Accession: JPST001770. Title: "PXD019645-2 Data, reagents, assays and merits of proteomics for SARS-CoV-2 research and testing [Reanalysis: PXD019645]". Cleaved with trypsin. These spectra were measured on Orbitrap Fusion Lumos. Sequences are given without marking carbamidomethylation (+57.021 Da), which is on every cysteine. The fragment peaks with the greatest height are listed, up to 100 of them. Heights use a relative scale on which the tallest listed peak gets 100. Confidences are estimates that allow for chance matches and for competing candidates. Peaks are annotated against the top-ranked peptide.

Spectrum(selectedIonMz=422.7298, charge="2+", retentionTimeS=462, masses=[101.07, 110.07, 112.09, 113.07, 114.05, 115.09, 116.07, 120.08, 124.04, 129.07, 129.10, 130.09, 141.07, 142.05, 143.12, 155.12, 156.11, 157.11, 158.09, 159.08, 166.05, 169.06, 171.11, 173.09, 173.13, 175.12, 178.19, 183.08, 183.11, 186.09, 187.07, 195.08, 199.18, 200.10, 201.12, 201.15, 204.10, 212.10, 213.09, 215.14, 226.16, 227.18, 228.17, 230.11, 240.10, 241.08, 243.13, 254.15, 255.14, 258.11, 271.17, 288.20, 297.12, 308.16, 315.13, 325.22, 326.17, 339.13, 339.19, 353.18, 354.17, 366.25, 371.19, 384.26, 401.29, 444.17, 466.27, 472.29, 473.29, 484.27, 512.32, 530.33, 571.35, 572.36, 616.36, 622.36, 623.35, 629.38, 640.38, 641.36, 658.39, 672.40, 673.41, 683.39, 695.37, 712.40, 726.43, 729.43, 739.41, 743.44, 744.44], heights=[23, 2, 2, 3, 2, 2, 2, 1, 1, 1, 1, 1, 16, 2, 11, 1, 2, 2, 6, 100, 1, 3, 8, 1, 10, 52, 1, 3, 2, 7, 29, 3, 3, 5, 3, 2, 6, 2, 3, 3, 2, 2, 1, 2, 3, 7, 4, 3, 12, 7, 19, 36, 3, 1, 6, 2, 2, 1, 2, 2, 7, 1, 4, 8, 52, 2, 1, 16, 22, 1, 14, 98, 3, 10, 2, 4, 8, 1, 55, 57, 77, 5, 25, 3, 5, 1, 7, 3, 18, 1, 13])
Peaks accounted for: 175.12 = y1 +R, 288.20 = y2 +L, 401.29 = y3 +L, 530.33 = y4 +E, 658.39 = y5 +Q, 729.43 = y6 +A, 187.07 = b2 +DA, 315.13 = b3 +Q, 444.17 = b4 +E, 157.11 = y1-H2O, 158.09 = y1-NH3, 271.17 = y2-NH3, 384.26 = y3-NH3, 512.32 = y4-H2O, 640.38 = y5-H2O, 641.36 = y5-NH3, 712.40 = y6-NH3, 169.06 = b2-H2O, 297.12 = b3-H2O, 159.08 = a2, 199.18 = int LL-CO, 200.10 = int AQ, 215.14 = int EL-CO, 227.18 = int LL, 230.11 = int QE-CO, 240.10 = int QE-H2O, 243.13 = int EL, 258.11 = int QE, 353.18 = int QEL-H2O, 371.19 = int QEL, 484.27 = int QELL, 101.07 = immonium Q, 112.09 = immonium R-NH3
Proposed peptide: DAQELLR
Est. probability: 65%
Other contenders: DAQEIIR (confidence 25%)
The I/L forms fit the peaks equally well.
Neutral mass: 843.445 Da